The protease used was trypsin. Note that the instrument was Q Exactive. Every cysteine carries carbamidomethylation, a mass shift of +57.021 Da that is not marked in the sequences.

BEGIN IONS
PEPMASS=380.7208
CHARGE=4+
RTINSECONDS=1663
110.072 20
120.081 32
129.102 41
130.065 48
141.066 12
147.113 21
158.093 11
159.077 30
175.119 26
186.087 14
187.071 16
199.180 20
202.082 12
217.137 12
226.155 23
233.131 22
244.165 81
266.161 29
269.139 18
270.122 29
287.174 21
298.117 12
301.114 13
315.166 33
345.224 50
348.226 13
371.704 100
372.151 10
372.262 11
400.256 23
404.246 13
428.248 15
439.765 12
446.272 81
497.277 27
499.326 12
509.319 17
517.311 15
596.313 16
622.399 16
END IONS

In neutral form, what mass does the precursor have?
1518.854 Da, from (m/z − 1.00728) × 4.

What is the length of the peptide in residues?
The peptide has 15 residues.

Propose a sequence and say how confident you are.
{"ILSGGVDANALHKPK": "99%"}

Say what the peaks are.
147.113: y1
244.165: y2
372.262: y3
509.319: y4
622.399: y5
404.246: y7++
439.765: y8++
497.277: y9++
428.248: b5
129.102: y1-H2O
226.155: y2-H2O
199.180: a2
400.256: a5
202.082: internal SGG
301.114: internal DAN
315.166: internal LSGG
372.151: internal DANA
110.072: imm. H